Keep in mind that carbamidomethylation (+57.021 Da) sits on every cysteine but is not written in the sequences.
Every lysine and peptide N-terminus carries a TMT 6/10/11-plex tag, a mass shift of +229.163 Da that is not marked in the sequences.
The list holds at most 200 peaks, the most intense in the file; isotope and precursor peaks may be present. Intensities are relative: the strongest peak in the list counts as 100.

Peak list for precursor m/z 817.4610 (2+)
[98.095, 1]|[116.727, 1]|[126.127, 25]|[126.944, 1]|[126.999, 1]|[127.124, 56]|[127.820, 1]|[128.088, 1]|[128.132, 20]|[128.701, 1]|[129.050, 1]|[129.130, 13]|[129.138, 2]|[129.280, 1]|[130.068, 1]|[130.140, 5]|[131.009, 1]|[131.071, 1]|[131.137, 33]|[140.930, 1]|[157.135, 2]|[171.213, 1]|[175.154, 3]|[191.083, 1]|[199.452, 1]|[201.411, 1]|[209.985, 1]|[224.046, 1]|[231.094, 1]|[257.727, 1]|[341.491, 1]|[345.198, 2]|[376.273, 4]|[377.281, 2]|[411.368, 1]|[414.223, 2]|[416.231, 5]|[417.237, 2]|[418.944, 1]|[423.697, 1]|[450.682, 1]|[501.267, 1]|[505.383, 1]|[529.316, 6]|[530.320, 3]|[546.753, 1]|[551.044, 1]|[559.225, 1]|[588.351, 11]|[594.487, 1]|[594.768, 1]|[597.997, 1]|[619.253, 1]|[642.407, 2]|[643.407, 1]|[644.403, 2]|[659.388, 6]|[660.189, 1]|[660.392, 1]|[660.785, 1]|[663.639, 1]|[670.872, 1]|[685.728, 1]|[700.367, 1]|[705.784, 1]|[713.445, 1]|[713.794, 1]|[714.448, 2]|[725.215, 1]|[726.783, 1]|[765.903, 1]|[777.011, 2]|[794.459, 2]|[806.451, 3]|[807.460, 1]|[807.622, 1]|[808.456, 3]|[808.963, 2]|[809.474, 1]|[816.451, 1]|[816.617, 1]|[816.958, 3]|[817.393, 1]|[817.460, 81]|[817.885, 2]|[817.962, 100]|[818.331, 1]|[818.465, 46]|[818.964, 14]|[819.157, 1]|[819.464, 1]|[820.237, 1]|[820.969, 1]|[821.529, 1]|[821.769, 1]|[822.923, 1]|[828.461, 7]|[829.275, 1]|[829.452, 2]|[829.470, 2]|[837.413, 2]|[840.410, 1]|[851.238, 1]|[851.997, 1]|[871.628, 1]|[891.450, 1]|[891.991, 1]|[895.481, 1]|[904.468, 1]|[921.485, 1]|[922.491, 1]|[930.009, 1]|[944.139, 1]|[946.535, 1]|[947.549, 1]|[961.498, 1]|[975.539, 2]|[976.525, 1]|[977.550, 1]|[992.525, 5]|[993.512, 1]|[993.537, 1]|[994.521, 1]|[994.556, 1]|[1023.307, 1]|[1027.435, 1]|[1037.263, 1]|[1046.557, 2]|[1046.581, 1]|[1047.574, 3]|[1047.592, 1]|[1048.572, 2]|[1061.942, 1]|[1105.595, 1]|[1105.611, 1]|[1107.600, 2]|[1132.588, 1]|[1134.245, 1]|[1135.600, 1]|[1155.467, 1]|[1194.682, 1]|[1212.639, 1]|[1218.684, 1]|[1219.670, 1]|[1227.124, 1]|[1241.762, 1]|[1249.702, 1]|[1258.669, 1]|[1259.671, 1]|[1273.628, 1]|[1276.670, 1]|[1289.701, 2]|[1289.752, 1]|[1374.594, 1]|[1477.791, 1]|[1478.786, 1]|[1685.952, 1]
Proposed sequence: DAIIADFAPDK
Probability: 0.99
Elemental formula: C69[13C]8H122N14[15N]2O22 | Theoretical neutral mass: 1632.9129 Da | Mass error: -3.3 ppm | Protein match: peptidylprolyl isomerase (HaLaN_23645, A0A6A0A2E7) | Position in protein: 154-164 | Observed mass: 1632.907 Da | Order not fixed by the main ion series: P9-D10
Marked peaks: 376.273 y1 +K, 588.351 y3 +PD, 659.388 y4 +A, 806.451 y5 +F, 921.485 y6 +D, 992.525 y7 +A, 1105.611 y8 +I, 1218.684 y9 +I, 1289.752 y10 +A, 345.198 b1 +D, 416.231 b2 +A, 529.316 b3 +I, 642.407 b4 +I, 713.445 b5 +A, 828.461 b6 +D, 975.539 b7 +F, 1046.581 b8 +A, 1258.669 b10 +PD, 904.468 y6-NH3, 808.456 p-H2O++, 817.460 p++, 126.127 reporter ion, 127.124 reporter ion, 128.132 reporter ion, 129.130 reporter ion, 129.138 reporter ion, 130.140 reporter ion, 131.137 reporter ion, 417.237 b2 13C, 530.320 b3 13C, 660.392 y4 13C, 807.460 y5 13C, 808.963 p-H2O++ 13C, 817.962 p++ 13C, 818.465 p++ 13C2, 818.964 p++ 13C3, 829.470 b6 13C, 922.491 y6 13C, 993.537 y7 13C, 1047.592 b8 13C, 1259.671 b10 13C

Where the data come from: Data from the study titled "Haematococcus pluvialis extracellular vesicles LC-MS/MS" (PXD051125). Sample conditions: organism: Haematococcus pluvialis; material: extracellular vesicles from culture medium; treatment: high light (350 µmol/m2/s) and sodium acetate (45 mM) stress; extract: exosome protein extraction kit, tryptic peptides; method: TMT labelling, HPLC fractionation, LC-MS/MS. Cleaved with trypsin.